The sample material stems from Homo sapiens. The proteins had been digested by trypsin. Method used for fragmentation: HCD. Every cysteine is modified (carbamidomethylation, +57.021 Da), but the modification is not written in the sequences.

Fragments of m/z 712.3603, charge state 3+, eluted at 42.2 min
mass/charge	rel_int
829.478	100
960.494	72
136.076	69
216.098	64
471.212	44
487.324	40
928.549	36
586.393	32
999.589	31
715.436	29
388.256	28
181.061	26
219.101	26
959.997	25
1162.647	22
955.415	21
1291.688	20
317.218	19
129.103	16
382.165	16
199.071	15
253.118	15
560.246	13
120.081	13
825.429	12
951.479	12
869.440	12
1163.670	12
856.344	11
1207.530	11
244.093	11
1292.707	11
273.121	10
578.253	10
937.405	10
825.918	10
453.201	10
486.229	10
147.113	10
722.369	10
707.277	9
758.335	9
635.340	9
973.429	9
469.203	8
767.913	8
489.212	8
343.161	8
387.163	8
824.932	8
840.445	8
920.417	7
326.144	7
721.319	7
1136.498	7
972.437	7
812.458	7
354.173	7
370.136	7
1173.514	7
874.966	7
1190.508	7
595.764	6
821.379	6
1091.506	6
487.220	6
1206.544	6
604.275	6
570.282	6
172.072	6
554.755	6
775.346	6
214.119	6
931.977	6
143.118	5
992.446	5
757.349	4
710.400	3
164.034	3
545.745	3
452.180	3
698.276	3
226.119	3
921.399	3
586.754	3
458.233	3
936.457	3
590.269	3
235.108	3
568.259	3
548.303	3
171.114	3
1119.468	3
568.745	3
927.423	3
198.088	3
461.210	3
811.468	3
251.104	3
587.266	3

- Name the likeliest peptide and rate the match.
  SQGNVDN(deam)KEYAVNEVVAGIK
Confidence: 99%

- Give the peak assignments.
  - 129.103: y1-18
- 136.076: imm(Y)
- 143.118: internal AV-28
- 147.113: y1
- 171.114: internal AV
- 172.072: internal GN
- 198.088: b2-18
- 199.071: b2-17
- 214.119: internal NV
- 216.098: b2
- 235.108: internal YA
- 244.093: internal NE
- 273.121: b3
- 317.218: y3
- 343.161: internal VNE
- 370.136: b4-17
- 387.163: b4
- 388.256: y4
- 469.203: b5-17
- 486.229: b5
- 487.220: b9(2+)
- 487.324: y5
- 568.745: b10(2+)
- 586.393: y6
- 595.764: b11-17(2+)
- 604.275: b11(2+)
- 698.276: b7-18
- 710.400: y13(2+)
- 715.436: y7
- 767.913: y14(2+)
- 775.346: b14(2+)
- 811.468: y8-18
- 812.458: y8-17
- 825.429: y15(2+)
- 829.478: y8
- 874.966: y16(2+)
- 928.549: y9
- 931.977: y17(2+)
- 951.479: y18-18(2+)
- 955.415: b9-18
- 960.494: y18(2+)
- 973.429: b9
- 999.589: y10
- 1119.468: b10-17
- 1136.498: b10
- 1162.647: y11
- 1190.508: b11-17
- 1207.530: b11
- 1291.688: y12